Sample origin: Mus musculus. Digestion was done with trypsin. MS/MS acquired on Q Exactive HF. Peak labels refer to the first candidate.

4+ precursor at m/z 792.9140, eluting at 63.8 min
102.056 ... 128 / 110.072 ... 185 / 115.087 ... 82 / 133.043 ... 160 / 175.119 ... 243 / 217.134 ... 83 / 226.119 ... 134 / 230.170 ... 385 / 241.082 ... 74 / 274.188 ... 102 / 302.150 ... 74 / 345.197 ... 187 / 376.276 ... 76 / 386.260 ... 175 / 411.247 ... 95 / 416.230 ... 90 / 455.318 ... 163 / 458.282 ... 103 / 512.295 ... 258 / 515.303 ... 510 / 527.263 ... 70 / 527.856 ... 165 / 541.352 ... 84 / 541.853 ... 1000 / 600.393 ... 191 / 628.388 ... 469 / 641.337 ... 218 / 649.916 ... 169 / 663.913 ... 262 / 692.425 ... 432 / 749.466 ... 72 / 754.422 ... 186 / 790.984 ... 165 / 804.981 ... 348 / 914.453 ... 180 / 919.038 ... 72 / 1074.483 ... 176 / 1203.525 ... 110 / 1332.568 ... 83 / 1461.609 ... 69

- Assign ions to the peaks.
  m/z 175.119: y1+ +R
m/z 274.188: y2+ +V
m/z 411.247: y3+ +H
m/z 512.295: y4+ +T
m/z 641.337: y5+ +E
m/z 754.422: y6+ +L
m/z 914.453: y7+ +C(cam)
m/z 1074.483: y8+ +C(cam)
m/z 1203.525: y9+ +E
m/z 1332.568: y10+ +E
m/z 1461.609: y11+ +E
m/z 345.197: b1+ +(tmt)-D
m/z 458.282: b2+ +L
m/z 515.303: b3+ +G
m/z 628.388: b4+ +I
m/z 541.853: b6++ +PK(tmt)
m/z 663.913: b8++ +PF
m/z 692.425: b9++ +G
m/z 804.981: b11++ +PQ
m/z 919.038: b13++ +VE
m/z 600.393: a4+
m/z 226.119: internal-PQ
m/z 302.150: internal-PFG
m/z 455.318: internal-PK(tmt)
m/z 527.263: internal-PFGPQ
m/z 102.056: imm. E
m/z 110.072: imm. H
m/z 133.043: imm. C(cam)
m/z 230.170: cleaved tag

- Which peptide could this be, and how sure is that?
  (tmt)-DLGIPK(tmt)PFGPQVEEEC(cam)C(cam)LETHVR
Probability correct: 99%

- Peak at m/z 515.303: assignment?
  The peak at m/z 515.303 comes from b3+, that is, the first 3 residues (DLG), charge 1+.

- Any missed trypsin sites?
  None.